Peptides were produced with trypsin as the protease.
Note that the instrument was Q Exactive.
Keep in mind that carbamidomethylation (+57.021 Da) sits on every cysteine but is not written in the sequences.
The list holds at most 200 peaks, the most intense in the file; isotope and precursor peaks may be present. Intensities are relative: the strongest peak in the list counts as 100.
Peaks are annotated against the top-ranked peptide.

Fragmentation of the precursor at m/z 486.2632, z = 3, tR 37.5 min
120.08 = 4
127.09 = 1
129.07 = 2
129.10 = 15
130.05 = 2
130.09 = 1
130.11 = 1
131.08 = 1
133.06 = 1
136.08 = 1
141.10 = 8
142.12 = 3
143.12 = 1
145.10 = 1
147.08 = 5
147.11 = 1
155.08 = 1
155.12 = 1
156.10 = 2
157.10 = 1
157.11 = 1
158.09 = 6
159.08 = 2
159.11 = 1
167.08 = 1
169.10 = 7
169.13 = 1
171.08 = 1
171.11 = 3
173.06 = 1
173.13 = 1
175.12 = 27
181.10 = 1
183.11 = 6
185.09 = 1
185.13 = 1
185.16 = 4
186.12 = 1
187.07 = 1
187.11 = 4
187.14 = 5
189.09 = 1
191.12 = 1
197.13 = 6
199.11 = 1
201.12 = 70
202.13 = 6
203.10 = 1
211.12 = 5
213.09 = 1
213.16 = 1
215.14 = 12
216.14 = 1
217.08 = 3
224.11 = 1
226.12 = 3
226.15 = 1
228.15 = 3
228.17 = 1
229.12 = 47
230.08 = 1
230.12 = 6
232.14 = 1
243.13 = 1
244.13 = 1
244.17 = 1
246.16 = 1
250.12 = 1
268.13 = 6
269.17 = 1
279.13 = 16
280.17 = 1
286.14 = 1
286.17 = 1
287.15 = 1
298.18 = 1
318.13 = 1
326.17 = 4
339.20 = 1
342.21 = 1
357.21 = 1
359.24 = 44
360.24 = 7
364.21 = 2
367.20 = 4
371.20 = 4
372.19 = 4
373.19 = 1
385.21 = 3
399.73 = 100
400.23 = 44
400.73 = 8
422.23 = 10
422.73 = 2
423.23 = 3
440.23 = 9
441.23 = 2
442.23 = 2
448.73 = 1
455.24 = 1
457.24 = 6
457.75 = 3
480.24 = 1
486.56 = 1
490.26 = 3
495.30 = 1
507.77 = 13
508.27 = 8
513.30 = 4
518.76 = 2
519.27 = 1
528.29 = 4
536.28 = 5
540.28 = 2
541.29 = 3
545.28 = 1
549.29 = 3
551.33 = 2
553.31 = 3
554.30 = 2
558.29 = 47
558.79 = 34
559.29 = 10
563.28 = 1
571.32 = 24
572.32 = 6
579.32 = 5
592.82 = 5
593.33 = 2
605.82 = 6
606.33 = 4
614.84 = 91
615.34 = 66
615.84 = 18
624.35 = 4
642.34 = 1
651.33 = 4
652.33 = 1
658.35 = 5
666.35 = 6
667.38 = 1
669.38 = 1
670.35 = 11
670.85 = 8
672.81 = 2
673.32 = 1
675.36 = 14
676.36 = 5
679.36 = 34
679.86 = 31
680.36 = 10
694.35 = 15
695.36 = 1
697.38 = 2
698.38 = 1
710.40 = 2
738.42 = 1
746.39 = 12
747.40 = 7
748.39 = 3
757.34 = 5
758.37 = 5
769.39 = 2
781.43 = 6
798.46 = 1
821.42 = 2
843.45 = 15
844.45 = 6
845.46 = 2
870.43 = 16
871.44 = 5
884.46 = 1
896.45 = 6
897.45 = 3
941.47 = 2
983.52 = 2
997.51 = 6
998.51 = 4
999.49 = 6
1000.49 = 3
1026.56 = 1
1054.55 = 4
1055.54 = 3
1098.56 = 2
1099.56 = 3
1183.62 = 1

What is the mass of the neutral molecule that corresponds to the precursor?
From (m/z − 1.00728) × 3 we get 1455.768 Da.

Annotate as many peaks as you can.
{"175.12": "y1", "246.16": "y2", "359.24": "y3", "571.32": "y5", "286.17": "y5(2+)", "364.21": "y6(2+)", "798.46": "y7", "399.73": "y7(2+)", "457.24": "y8(2+)", "507.77": "y9(2+)", "558.29": "y10(2+)", "614.84": "y11(2+)", "679.36": "y12(2+)", "229.12": "b2", "342.21": "b3", "983.52": "b9", "157.11": "y1-H2O", "158.09": "y1-NH3", "228.15": "y2-H2O", "553.31": "y5-H2O", "554.30": "y5-NH3", "710.40": "y6-NH3", "781.43": "y7-NH3", "896.45": "y8-NH3", "448.73": "y8-NH3(2+)", "997.51": "y9-NH3", "549.29": "y10-H2O(2+)", "605.82": "y11-H2O(2+)", "670.35": "y12-H2O(2+)", "201.12": "a2", "159.08": "int. DA-CO", "185.09": "int. PD-CO", "185.13": "int. LA", "187.07": "int. DA", "187.14": "int. IT-CO", "189.09": "int. TD-CO", "197.13": "int. IT-H2O", "203.10": "int. TT", "213.09": "int. PD", "215.14": "int. IT", "217.08": "int. TD", "243.13": "int. EI", "318.13": "int. TTD", "326.17": "int. PDL", "440.23": "int. DARP", "202.13": "a2 isotope", "216.14": "int. IT isotope", "230.12": "b2 isotope", "360.24": "y3 isotope", "400.23": "y7(2+) isotope", "400.73": "y7(2+) 2nd isotope", "441.23": "int. DARP isotope", "457.75": "y8(2+) isotope", "508.27": "y9(2+) isotope", "558.79": "y10(2+) isotope", "559.29": "y10(2+) 2nd isotope", "572.32": "y5 isotope", "606.33": "y11-H2O(2+) isotope", "615.34": "y11(2+) isotope", "615.84": "y11(2+) 2nd isotope", "670.85": "y12-H2O(2+) isotope", "679.86": "y12(2+) isotope", "680.36": "y12(2+) 2nd isotope", "897.45": "y8-NH3 isotope", "998.51": "y9-NH3 isotope"}

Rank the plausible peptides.
VEITTDARPDLAR [99%]

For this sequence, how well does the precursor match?
m/z calculated: 486.2633. Resulting error: -0.3 ppm.

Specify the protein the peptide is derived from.
Uncharacterized glycosyl hydrolase Rv3401 (Rv3401, P9WN13), residues 234 to 246.

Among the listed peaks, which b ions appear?
b2, b3 and b9.

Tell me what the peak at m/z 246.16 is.
m/z: 246.16 | Ion: y2 | Description: the last 2 residues (AR), charge 1+